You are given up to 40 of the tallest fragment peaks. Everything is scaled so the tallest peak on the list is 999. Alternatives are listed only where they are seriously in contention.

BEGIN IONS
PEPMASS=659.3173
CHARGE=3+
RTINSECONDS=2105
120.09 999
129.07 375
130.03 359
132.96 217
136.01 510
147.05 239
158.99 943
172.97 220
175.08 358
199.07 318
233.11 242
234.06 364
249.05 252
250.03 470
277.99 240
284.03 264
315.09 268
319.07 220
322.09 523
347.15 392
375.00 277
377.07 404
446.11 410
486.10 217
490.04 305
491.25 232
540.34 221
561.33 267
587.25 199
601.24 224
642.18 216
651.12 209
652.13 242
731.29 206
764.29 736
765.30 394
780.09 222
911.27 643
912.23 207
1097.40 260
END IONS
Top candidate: NYVDC[Carbamidomethyl]VQWFGNFVLSK (confidence 0.99)
Modifications: carbamidomethylation on C5; Monoisotopic mass: 1974.9298 Da; Intensity explained: 58%; Backbone bonds with an ion: 10 of 15; Observed mass: 1974.930 Da
Peak annotations:
120.09  Imm-F
129.07  y1-H2O
136.01  Imm-Y
147.05  y1
158.99  Imm-W
234.06  y2
250.03  a2
277.99  b2
347.15  y3
377.07  b3
446.11  y4
540.34  y9-H2O++
652.13  b5
764.29  y7
765.30  y7 isotope
911.27  y8
912.23  y8 isotope
1097.40  y9

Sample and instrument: The study covers Drosophila melanogaster and Homo sapiens. The sample: strain: S2. Proteolytic enzyme: trypsin. These spectra were measured on Orbitrap Fusion. Fragments were measured at unit resolution, so match them within 0.5 m/z.